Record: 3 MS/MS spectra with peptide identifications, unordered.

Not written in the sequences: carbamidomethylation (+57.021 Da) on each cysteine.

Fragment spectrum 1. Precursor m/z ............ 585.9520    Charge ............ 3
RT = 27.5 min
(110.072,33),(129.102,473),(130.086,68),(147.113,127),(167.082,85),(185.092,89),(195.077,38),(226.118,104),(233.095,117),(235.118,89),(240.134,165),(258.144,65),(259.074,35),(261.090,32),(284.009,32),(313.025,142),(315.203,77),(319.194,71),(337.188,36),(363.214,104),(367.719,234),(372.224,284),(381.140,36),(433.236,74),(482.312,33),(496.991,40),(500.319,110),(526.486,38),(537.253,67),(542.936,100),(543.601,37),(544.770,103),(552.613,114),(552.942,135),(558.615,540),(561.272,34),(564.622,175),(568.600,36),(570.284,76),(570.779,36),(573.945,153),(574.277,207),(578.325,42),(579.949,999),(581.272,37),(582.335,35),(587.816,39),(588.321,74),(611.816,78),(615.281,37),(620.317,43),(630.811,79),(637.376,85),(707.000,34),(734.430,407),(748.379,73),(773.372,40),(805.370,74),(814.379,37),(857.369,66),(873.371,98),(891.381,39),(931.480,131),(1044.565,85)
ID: EM[Oxidation]EKVEEMPHKPQK
ID confidence: strong
Also possible: none
Chemical formula: C74H122N20O25S2
Intensity explained: 58%
Organism: Homo sapiens
Ion assignments:
  147.113 y1 +K
  372.224 y3 +PQ
  500.319 y4 +K
  637.376 y5 +H
  319.194 y5²⁺
  734.430 y6 +P
  367.719 y6²⁺
  433.236 y7²⁺ +M
  611.816 y10²⁺ +VEE
  542.936 y13³⁺ +M[Oxidation]EK
  891.381 b7
  805.370 b13²⁺
  129.102 y1-H2O
  130.086 y1-NH3
  258.144 y2-NH3
  482.312 y4-H2O
  259.074 b2-H2O
  615.281 b5-H2O
  873.371 b7-H2O
  564.622 prec-CH4SO³⁺
  579.949 prec-H2O³⁺
  226.118 int PQ
  233.095 int EM-CO
  235.118 int PH
  261.090 int EM
  363.214 int PHK
  588.321 int PHKPQ
  110.072 immonium H

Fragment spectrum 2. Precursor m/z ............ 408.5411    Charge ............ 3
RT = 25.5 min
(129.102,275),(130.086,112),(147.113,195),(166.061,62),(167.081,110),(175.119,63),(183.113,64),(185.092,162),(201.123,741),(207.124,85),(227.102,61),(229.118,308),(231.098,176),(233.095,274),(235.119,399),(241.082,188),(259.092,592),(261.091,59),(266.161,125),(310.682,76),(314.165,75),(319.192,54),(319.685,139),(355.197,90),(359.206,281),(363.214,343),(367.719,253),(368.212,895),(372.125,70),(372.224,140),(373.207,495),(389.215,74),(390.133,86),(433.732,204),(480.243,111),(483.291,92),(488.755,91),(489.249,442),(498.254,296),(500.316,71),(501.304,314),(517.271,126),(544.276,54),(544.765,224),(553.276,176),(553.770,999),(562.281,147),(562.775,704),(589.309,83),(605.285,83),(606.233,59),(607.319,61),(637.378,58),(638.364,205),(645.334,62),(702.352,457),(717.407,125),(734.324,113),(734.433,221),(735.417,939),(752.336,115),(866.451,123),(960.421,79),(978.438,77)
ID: VEEMPHKPQ[Deamidated]K
ID confidence: very strong
Also possible: none
Chemical formula: C53H86N14O17S
Intensity explained: 72%
Organism: Homo sapiens
Ion assignments:
  147.113 y1 +K
  373.207 y3 +PQ[Deamidated]
  501.304 y4 +K
  638.364 y5 +H
  319.685 y5²⁺
  735.417 y6 +P
  368.212 y6²⁺
  866.451 y7 +M
  433.732 y7²⁺
  498.254 y8²⁺ +E
  562.775 y9²⁺ +E
  229.118 b2 +VE
  129.102 y1-H2O
  130.086 y1-NH3
  355.197 y3-H2O
  483.291 y4-H2O
  489.249 y8-H2O²⁺
  553.770 y9-H2O²⁺
  201.123 a2
  207.124 int PH-CO
  227.102 int PQ[Deamidated]
  231.098 int EE-CO
  233.095 int EM-CO
  235.119 int PH
  241.082 int EE-H2O
  259.092 int EE
  261.091 int EM
  266.161 int HK
  363.214 int PHK
  372.125 int EEM-H2O
  390.133 int EEM
  589.309 int PHKPQ[Deamidated]

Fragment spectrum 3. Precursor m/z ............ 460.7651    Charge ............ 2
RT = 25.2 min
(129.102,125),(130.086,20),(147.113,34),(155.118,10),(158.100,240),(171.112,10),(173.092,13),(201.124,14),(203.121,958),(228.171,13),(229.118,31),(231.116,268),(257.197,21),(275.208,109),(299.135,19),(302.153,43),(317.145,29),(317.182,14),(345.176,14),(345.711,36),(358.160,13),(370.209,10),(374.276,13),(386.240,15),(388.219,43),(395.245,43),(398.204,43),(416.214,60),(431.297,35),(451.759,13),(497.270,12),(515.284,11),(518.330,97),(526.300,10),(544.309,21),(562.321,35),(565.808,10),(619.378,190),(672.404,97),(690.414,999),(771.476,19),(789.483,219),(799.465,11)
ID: MVATSGVKK
ID confidence: very strong
Also possible: none
Chemical formula: C39H73N11O12S
Intensity explained: 85%
Organism: Homo sapiens
Ion assignments:
  147.113 y1 +K
  275.208 y2 +K
  374.276 y3 +V
  431.297 y4 +G
  518.330 y5 +S
  619.378 y6 +T
  690.414 y7 +A
  345.711 y7²⁺
  789.483 y8 +V
  395.245 y8²⁺
  231.116 b2 +MV
  302.153 b3 +A
  129.102 y1-H2O
  130.086 y1-NH3
  257.197 y2-H2O
  672.404 y7-H2O
  771.476 y8-H2O
  386.240 y8-H2O²⁺
  203.121 a2
  451.759 prec-H2O²⁺
  171.112 int VA
  173.092 int AT
  228.171 int VK
  317.145 int ATSG
  345.176 int TSGV

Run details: The sample derives from Homo sapiens. Enzyme: trypsin. Fragmentation mode: HCD.